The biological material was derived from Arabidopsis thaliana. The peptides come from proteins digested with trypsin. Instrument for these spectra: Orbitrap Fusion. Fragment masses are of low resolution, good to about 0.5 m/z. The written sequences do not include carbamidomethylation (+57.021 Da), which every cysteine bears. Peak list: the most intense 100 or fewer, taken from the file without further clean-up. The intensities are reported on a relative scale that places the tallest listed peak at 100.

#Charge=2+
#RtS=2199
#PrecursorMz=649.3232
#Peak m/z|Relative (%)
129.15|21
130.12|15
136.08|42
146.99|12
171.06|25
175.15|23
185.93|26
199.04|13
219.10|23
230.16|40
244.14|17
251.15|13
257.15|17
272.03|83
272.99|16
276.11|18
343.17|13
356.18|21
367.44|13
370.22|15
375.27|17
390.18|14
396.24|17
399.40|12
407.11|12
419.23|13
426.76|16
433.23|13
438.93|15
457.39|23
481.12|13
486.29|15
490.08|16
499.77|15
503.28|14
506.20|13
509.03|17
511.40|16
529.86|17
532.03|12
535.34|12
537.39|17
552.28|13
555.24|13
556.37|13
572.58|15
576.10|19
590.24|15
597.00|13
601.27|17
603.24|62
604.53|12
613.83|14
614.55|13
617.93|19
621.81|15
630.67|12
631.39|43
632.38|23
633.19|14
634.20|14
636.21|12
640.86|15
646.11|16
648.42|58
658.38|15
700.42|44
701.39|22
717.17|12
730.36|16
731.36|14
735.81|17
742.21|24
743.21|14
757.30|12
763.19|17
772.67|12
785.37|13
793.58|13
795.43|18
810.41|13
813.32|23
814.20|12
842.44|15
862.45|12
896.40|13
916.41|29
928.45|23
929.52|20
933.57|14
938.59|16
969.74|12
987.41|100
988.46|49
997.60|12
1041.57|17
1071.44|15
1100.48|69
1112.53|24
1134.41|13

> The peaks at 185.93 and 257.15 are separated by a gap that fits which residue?
The residue mass of alanine (A) is 71.04, which matches the gap of 71.22.

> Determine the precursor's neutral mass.
The m/z less the proton mass (1.00728), all multiplied by 2, is 1296.632 Da.

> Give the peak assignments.
175.15: y1 +R, 272.03: y2 +P, 603.24: y5 +DTD, 700.42: y6 +P, 813.32: y7 +L, 928.45: y8 +D, 1041.57: y9 +I, 1112.53: y10 +A, 185.93: b2 +GQ, 257.15: b3 +A, 370.22: b4 +I, 810.41: b8, 701.39: y6 isotope, 814.20: y7 isotope

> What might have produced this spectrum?
GQAIDLPDTDPR (prob. 99%)

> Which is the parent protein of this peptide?
Purple acid phosphatase 15 (PAP15, Q9SFU3), residues 43 to 54; the same sequence is also encoded elsewhere (other genes: 3).